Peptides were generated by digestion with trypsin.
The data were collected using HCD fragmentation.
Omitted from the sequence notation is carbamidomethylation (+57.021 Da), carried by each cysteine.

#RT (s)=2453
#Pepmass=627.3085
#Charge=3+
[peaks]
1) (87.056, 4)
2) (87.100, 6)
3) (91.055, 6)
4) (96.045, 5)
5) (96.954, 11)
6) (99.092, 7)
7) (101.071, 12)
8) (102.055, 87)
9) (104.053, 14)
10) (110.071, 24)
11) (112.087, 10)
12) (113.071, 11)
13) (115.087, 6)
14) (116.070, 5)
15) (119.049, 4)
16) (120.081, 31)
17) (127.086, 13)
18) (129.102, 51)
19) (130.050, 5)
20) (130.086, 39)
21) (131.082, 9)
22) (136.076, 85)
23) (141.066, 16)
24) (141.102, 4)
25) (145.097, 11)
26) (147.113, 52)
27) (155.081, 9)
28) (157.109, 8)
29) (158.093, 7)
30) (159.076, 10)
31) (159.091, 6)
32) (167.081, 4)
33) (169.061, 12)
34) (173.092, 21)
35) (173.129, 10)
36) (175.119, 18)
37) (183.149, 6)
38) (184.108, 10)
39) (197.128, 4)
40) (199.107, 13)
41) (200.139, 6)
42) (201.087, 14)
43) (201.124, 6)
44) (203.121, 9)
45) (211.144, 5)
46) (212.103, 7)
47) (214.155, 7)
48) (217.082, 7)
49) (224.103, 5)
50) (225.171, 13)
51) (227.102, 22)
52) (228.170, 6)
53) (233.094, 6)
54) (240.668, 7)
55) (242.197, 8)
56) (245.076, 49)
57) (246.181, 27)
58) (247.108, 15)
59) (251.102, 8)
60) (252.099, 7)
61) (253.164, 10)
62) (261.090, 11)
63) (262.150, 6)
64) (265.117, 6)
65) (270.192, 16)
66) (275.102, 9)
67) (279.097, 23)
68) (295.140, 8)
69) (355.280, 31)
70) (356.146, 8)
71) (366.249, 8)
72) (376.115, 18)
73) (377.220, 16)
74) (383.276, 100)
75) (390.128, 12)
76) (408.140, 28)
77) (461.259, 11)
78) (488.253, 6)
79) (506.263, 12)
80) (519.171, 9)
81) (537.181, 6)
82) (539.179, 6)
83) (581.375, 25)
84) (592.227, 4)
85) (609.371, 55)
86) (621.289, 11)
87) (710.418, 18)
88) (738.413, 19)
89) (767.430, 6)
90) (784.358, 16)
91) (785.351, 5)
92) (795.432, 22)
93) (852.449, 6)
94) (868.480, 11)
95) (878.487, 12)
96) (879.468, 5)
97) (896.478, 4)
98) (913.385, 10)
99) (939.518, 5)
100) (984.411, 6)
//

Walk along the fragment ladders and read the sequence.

The precursor sits at m/z 627.3085 with charge 3+, so the neutral mass is 1878.904 Da.

From the C-terminus, the y series, with water plus one proton (19.018) as its origin:
y1 147.113: +128.095 = K
y2 246.181: +99.068 = V
y3 377.220: +131.039 = M
y4 506.263: +129.043 = E
y5 621.289: +115.026 = D
y6 784.358: +163.069 = Y
MH+ minus the last y ion: 1095.55 = an unresolved gap

b ladder as read from the N-terminus, with a proton (1.007) as the base:
b2 270.192: +269.185 = a gap that fits L/I + R (order open)
b3 383.276: +113.084 = L/I
b5 609.371: +226.095 = a gap that fits E + P (order open)
b6 738.413: +129.042 = E
b7 795.432: +57.019 = G
b8 896.478: +101.046 = T

Joining the ladders at b 896.478 and y 784.358: 200.08 = a gap that fits A + E (order open)

The steps fix (269.185 Da)L(226.095 Da)EGT(200.08 Da)YDEMVK, where a mass stands for residues that they leave open. I and L are not distinguished.

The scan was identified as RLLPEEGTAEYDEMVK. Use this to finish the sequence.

269.185 = RL (calculated 269.185)
226.095 = PE (calculated 226.095)
200.08 = AE (calculated 200.080)
Peptide mass: 1878.903 Da (calculated).

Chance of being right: 0.99
Assignments: 102.055: imm(E), 104.053: imm(M), 112.087: imm(R-NH3), 127.086: b2-NH3 2+, 129.102: y1-H2O, 130.086: y1-NH3, 136.076: imm(Y), 147.113: y1, 228.170: y2-H2O, 240.668: b4 2+, 242.197: a2, 246.181: y2, 253.164: b2-NH3, 270.192: b2, 355.280: a3, 356.146: internal-PEE, 366.249: b3-NH3, 376.115: internal-DEM, 377.220: y3, 383.276: b3, 390.128: internal-EYD-H2O, 408.140: internal-EYD, 488.253: y4-H2O, 506.263: y4, 537.181: internal-EYDE, 539.179: internal-YDEM, 581.375: a5, 609.371: b5, 621.289: y5, 710.418: a6, 738.413: b6, 784.358: y6, 795.432: b7, 896.478: b8